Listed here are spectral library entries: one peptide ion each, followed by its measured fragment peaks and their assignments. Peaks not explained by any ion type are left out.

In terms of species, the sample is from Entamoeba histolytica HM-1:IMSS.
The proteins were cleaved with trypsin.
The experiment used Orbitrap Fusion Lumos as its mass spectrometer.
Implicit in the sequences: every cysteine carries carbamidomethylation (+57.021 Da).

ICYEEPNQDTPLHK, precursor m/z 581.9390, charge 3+
- 246.127 | 381 "a2"
- 266.162 | 338 "y2-H2O"
- 274.122 | 999 "b2"
- 284.172 | 638 "y2"
- 494.308 | 859 "y4"
- 516.761 | 301 "y9-NH3++"
- 525.273 | 674 "y9++"
- 595.356 | 486 "y5"
- 710.389 | 407 "y6"
- 952.483 | 285 "y8"
- 1032.513 | 285 "y9-NH3"
- 1049.535 | 986 "y9"
How sure: high, 99%

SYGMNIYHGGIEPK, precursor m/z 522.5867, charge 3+
- 223.108 | 999 "a2"
- 226.155 | 49 "y2-H2O"
- 228.134 | 28 "int. GGI"
- 244.166 | 267 "y2"
- 251.103 | 150 "b2"
- 303.112 | 102 "int. GMN"
- 308.125 | 29 "b3"
- 355.197 | 34 "y3-H2O"
- 369.202 | 24 "y7++"
- 528.257 | 20 "int. NIYH"
- 564.297 | 27 "y10++"
- 600.335 | 83 "y6"
- 658.326 | 60 "y12++"
- 737.394 | 93 "y7"
- 900.456 | 125 "y8"
- 1127.589 | 30 "y10"
How sure: high, 99%

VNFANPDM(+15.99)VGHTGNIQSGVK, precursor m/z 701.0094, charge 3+
- 186.087 | 48 "int. AN"
- 186.124 | 135 "a2"
- 191.118 | 94 "int. FA-CO"
- 197.092 | 238 "b2-NH3"
- 213.087 | 62 "int. PD"
- 214.119 | 999 "b2"
- 219.113 | 128 "int. FA"
- 234.124 | 194 "int. NF-CO"
- 246.181 | 51 "y2"
- 262.119 | 170 "int. NF"
- 303.202 | 84 "y3"
- 333.156 | 187 "int. NFA"
- 344.161 | 47 "b3-NH3"
- 360.123 | 144 "int. PDM(+15.99)"
- 361.187 | 264 "b3"
- 390.235 | 211 "y4"
- 415.198 | 52 "b4-NH3"
- 432.225 | 40 "b4"
- 459.191 | 51 "int. PDM(+15.99)V"
- 518.294 | 70 "y5"
- 549.290 | 47 "y11++"
- 631.381 | 40 "y6"
- 640.342 | 53 "y13-CH4SO++"
- 672.341 | 121 "y13++"
- 697.856 | 39 "y14-CH4SO++"
- 729.854 | 68 "y14++"
- 746.380 | 386 "y15-CH4SO++"
- 769.375 | 129 "y15-H2O++"
- 778.380 | 699 "y15++"
- 802.441 | 168 "y8"
- 826.395 | 41 "y16-H2O++"
- 826.893 | 77 "y16-NH3++"
- 835.401 | 239 "y16++"
- 838.922 | 76 "y17-CH4SO++"
- 870.920 | 158 "y17++"
- 903.489 | 262 "y9"
- 912.456 | 85 "y18-CH4SO++"
- 944.455 | 92 "y18++"
- 1040.548 | 161 "y10"
- 1097.569 | 379 "y11"
- 1196.641 | 110 "y12"
- 1491.756 | 37 "y15-CH4SO"
- 1555.750 | 37 "y15"
How sure: high, 99%

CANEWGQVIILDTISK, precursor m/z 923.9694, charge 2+
- 159.092 | 157 "Imm-W"
- 186.087 | 80 "int. AN"
- 201.123 | 82 "int. IS"
- 204.080 | 432 "a2"
- 216.098 | 70 "int. NE-CO"
- 226.082 | 117 "int. NE-H2O"
- 232.075 | 512 "b2"
- 234.145 | 306 "y2"
- 244.093 | 325 "int. NE"
- 285.156 | 98 "int. GQV"
- 315.130 | 78 "int. ANE"
- 329.091 | 94 "b3-NH3"
- 330.166 | 65 "int. LDT"
- 346.118 | 670 "b3"
- 347.229 | 114 "y3"
- 372.165 | 83 "int. WGQ"
- 398.240 | 114 "int. GQVI"
- 430.172 | 88 "int. NEW"
- 443.251 | 84 "int. ILDT"
- 447.166 | 132 "a4"
- 448.277 | 269 "y4"
- 457.151 | 76 "b4-H2O"
- 458.133 | 132 "b4-NH3"
- 475.161 | 590 "b4"
- 556.334 | 88 "y10-H2O++"
- 563.303 | 326 "y5"
- 633.245 | 126 "a5"
- 644.213 | 94 "b5-NH3"
- 661.239 | 152 "b5"
- 676.387 | 439 "y6"
- 718.260 | 100 "b6"
- 789.471 | 449 "y7"
- 829.292 | 81 "b7-NH3"
- 846.319 | 69 "b7"
- 902.555 | 464 "y8"
- 915.461 | 97 "prec-NH3++"
- 928.361 | 131 "b8-NH3"
- 945.384 | 91 "b8"
- 1001.623 | 328 "y9"
- 1129.682 | 150 "y10"
- 1169.683 | 73 "y11-NH3"
- 1186.703 | 999 "y11"
- 1372.782 | 501 "y12"
- 1501.827 | 159 "y13"
- 1615.866 | 100 "y14"
How sure: high, 99%

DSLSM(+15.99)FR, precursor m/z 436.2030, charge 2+
- 120.081 | 999 "Imm-F"
- 175.071 | 316 "a2"
- 175.119 | 175 "y1"
- 185.056 | 59 "b2-H2O"
- 203.066 | 135 "b2"
- 298.139 | 112 "b3-H2O"
- 322.187 | 115 "y2"
- 469.223 | 68 "y3"
- 492.256 | 566 "y4-CH4SO"
- 556.254 | 608 "y4"
- 605.339 | 257 "y5-CH4SO"
- 669.339 | 181 "y5"
How sure: high, 99%

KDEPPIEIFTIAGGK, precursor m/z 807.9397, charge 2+
- 186.124 | 85 "y2-H2O"
- 187.144 | 80 "int. TI-CO"
- 195.113 | 91 "int. PP"
- 204.134 | 207 "y2"
- 215.139 | 109 "int. TI"
- 226.119 | 255 "b2-H2O"
- 227.103 | 219 "b2-NH3"
- 244.129 | 176 "b2"
- 261.156 | 422 "y3"
- 332.193 | 383 "y4"
- 340.190 | 81 "int. PIE"
- 355.161 | 235 "b3-H2O"
- 373.172 | 418 "b3"
- 437.240 | 126 "int. EPPI"
- 445.277 | 127 "y5"
- 470.226 | 85 "b4"
- 546.324 | 142 "y6"
- 550.324 | 96 "int. PPIEI"
- 573.331 | 224 "y11++"
- 621.858 | 999 "y12++"
- 693.393 | 281 "y7"
- 922.485 | 89 "b8"
- 935.517 | 280 "y9"
- 1048.605 | 111 "y10"
- 1145.656 | 572 "y11"
- 1152.593 | 86 "b10-H2O"
- 1170.602 | 91 "b10"
- 1242.709 | 876 "y12"
- 1354.735 | 73 "b12"
- 1371.754 | 98 "y13"
- 1486.781 | 188 "y14"
How sure: high, 99%